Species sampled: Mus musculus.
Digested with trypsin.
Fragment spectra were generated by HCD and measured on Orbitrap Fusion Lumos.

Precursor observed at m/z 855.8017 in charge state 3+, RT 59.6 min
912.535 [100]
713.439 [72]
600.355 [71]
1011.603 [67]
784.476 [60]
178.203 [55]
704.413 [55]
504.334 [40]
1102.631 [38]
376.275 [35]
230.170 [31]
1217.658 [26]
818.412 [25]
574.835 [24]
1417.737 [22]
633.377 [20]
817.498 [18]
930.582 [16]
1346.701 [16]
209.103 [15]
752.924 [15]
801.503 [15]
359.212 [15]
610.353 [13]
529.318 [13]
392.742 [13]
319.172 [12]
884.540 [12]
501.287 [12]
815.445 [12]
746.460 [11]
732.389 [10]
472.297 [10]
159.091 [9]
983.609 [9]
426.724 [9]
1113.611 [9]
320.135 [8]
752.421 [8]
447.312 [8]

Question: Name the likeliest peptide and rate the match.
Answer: (tmt)-EIGAIAQVHAEN(deam)GDLIAEGAK(tmt), very strong, 99%

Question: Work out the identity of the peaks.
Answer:
209.103	HA internal
230.170	whole tag
359.212	b1
376.275	y1
447.312	y2
472.297	b2
504.334	y3
529.318	b3
574.835	b9++
600.355	b4
610.353	b10++
633.377	y4
704.413	y5
713.439	b5
732.389	b12++
784.476	b6
817.498	y6
818.412	b14++
884.540	a7
912.535	b7
930.582	y7
983.609	a8
1011.603	b8
1102.631	y9
1217.658	y10
1346.701	y11
1417.737	y12

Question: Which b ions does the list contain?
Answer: b1, b2, b3, b4, b5, b6, b7, b8, b9, b10, b12 and b14.

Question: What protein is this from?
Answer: Dihydropyrimidinase (Dpys, Q9EQF5), residues 184 to 204.

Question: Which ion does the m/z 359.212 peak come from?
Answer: The peak at m/z 359.212 comes from b1, that is, the first residue (E), charge 1+.

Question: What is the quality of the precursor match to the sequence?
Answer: From the calculated m/z, 855.8023, an error of -0.7 ppm follows.